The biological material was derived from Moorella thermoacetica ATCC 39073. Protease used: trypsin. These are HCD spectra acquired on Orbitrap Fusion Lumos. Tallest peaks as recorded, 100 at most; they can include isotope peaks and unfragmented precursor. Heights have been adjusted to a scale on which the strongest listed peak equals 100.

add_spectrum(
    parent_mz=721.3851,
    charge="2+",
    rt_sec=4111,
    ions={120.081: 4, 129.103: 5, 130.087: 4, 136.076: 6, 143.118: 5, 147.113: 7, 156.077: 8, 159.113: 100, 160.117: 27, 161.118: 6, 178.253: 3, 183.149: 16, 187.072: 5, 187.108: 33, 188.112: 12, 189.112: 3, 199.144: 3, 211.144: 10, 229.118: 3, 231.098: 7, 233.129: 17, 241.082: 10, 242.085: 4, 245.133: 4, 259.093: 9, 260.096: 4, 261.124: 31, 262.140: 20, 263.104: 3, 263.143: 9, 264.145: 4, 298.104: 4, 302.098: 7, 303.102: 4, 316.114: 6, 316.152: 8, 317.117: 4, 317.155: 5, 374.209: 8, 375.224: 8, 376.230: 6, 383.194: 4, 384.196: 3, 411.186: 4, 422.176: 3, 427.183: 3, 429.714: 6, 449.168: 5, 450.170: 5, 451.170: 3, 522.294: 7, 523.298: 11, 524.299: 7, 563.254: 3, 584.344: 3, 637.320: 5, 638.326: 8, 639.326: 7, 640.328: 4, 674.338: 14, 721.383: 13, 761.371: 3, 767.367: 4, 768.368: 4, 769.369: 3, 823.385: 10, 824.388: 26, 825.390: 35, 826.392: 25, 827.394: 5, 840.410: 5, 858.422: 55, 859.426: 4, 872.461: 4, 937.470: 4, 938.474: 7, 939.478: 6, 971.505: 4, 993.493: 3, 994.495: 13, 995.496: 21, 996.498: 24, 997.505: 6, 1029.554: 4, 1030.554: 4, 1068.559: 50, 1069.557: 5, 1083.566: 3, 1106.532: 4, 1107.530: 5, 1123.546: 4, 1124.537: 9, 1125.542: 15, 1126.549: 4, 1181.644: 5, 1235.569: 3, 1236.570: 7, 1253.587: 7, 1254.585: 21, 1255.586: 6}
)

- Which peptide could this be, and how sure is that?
  YPIPIPSPEEATK, probability 0.99

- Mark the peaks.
  147.113: y1+ | 674.338: y6+ | 761.371: y7+ | 858.422: y8+ | 429.714: y8++ | 971.505: y9+ | 1068.559: y10+ | 1181.644: y11+ | 261.124: b2+ | 374.209: b3+ | 584.344: b5+ | 129.103: y1-H2O+ | 130.087: y1-NH3+ | 840.410: y8-H2O+ | 233.129: a2+ | 721.383: precursor++ | 411.186: PSPE internal | 427.183: PEEA internal | 136.076: imm(Y) | 859.426: y8+ M+1 | 1069.557: y10+ M+1

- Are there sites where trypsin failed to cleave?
  There are none.

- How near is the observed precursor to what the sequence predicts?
  Theoretical m/z 721.3823; mass error +3.9 ppm.

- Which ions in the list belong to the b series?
  b2, b3 and b5.